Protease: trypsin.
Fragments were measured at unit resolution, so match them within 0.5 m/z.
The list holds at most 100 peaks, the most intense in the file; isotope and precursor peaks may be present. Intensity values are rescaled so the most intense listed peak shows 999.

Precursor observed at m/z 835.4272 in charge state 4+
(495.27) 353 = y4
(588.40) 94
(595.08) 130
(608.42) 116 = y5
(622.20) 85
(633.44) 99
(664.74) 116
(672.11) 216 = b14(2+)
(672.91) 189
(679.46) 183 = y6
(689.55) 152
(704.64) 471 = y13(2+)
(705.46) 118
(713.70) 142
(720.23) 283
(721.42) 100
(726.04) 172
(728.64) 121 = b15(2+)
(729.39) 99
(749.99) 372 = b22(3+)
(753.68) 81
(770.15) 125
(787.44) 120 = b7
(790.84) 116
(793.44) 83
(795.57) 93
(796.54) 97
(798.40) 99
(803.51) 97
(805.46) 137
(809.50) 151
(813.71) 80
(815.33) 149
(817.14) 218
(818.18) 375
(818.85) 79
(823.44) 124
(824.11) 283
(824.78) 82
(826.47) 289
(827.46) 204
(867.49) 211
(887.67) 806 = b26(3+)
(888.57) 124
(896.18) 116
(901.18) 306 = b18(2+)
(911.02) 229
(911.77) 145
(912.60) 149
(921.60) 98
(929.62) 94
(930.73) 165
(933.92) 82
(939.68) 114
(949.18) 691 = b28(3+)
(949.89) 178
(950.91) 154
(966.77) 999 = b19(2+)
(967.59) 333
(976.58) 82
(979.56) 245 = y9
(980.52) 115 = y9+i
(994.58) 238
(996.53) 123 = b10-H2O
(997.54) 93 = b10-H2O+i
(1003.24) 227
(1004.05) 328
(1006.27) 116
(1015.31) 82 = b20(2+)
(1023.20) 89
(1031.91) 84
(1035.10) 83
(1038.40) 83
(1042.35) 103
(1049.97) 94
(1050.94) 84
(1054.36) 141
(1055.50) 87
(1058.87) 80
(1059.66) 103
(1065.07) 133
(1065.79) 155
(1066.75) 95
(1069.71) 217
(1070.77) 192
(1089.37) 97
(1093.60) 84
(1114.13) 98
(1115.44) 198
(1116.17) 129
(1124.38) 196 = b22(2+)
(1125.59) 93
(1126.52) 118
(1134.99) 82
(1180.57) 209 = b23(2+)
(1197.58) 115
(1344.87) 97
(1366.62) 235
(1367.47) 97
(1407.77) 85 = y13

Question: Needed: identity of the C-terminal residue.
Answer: Lysine (K)

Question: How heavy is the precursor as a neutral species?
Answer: Neutral mass: 3337.680 Da; formula: (m/z − 1.00728) × 4.

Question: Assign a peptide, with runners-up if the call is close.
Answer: HVKPNPNAGVTGGIIDTEMPM[Oxidation]AISNVAIYNAK (prob. 98%)

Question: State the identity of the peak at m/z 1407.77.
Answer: m/z 1407.77 corresponds to y13, i.e. the last 13 residues (PMAISNVAIYNAK), charge 1+.

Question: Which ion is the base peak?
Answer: m/z 966.77 corresponds to b19(2+), i.e. the first 19 residues (HVKPNPNAGVTGGIIDTEM), charge 2+.

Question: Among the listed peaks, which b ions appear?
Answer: b7, b14, b15, b18, b19, b20, b22, b23, b26 and b28.